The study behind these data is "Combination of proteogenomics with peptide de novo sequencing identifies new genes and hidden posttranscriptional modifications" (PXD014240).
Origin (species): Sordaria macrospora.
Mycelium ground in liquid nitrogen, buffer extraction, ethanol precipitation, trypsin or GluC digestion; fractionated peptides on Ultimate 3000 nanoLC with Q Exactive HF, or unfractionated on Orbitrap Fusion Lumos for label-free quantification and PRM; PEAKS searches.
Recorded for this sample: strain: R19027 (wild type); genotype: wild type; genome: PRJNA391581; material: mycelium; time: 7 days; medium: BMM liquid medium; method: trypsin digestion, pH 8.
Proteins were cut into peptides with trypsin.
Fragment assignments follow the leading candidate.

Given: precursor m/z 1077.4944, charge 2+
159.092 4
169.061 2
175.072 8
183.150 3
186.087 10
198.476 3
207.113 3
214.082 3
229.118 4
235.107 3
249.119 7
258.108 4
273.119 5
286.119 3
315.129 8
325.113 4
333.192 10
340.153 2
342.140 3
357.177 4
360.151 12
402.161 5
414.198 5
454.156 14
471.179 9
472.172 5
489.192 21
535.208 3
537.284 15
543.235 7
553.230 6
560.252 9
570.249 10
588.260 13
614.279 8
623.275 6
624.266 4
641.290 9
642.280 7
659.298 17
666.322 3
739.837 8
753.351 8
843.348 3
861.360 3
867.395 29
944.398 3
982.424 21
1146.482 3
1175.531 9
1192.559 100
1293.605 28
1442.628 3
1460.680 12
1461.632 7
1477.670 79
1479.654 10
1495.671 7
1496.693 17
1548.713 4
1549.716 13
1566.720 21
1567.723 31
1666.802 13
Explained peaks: 333.192 (y(2) +WK) | 537.284 (y(4) +GF) | 666.322 (y(5) +E) | 753.351 (y(6) +S) | 867.395 (y(7) +N) | 982.424 (y(8) +D) | 1192.559 (y(10) +PI) | 1293.605 (y(11) +T) | 1495.671 (y(12) +W[Oxidation]) | 1566.720 (y(13) +A) | 175.072 (b(2) +SS) | 360.151 (b(4) +GQ) | 489.192 (b(5) +E) | 588.260 (b(6) +V) | 659.298 (b(7) +A) | 861.360 (b(8) +W[Oxidation]) | 1175.531 (y(10)-17) | 1477.670 (y(12)-18) | 739.837 (y(12)-17(2+)) | 1548.713 (y(13)-18) | 214.082 (b(3)-18) | 342.140 (b(4)-18) | 471.179 (b(5)-18) | 472.172 (b(5)-17) | 570.249 (b(6)-18) | 641.290 (b(7)-18) | 642.280 (b(7)-17) | 944.398 (b(9)-18) | 186.087 (int. GQ) | 229.118 (int. EV) | 258.108 (int. QE) | 273.119 (int. SGQ) | 315.129 (int. GQE) | 357.177 (int. QEV) | 402.161 (int. SGQE) | 414.198 (int. GQEV) | 159.092 (imm W) | 1567.723 (y(13) M+1)
Top candidate: SSGQEVAW[Oxidation]TPIDNSEGFWK [high, 90%]
PTMs: oxidation on W8
Formula: C96H136N24O33
Matched intensity: 77%
Cleavages seen: 13 of 18
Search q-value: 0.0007
Species: Sordaria macrospora
Neutral mass: 2152.974 Da
Residues whose order the peaks leave open: G3-Q4, P10-I11, G16-F17, W18-K19